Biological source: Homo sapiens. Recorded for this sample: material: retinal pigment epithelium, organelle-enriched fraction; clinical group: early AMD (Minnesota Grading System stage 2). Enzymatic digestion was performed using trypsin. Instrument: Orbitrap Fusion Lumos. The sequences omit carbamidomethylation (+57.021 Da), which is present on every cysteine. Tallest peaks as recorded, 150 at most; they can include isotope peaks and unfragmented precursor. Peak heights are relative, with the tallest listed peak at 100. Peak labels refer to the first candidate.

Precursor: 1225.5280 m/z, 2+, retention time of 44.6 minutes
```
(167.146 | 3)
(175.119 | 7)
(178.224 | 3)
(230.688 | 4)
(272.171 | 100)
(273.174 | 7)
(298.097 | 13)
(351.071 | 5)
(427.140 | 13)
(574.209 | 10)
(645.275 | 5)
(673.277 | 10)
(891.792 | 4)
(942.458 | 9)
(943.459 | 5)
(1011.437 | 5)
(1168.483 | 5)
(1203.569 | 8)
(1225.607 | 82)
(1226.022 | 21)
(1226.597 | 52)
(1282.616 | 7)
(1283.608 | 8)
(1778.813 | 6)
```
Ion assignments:
175.119: y1+
272.171: y2+
273.174: y2+ isotope
298.097: b2+
427.140: b3+
574.209: b4+
673.277: b5+
942.458: y9+
943.459: y9+ isotope
1282.616: y13+
Top candidate: CHEFVTFSCPGADKGPASDDPR
Confidence in the match: probable
Cleavages seen: 8 of 21; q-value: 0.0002; Source protein: Protein kinase C beta type (PRKCB, P05771); Position in protein: 78-99; Protein's organism: Homo sapiens; Precursor neutral mass: 2449.041 Da; Order not shown by the fragments: C1-H2, T6-C9, P10-D13, K14-D20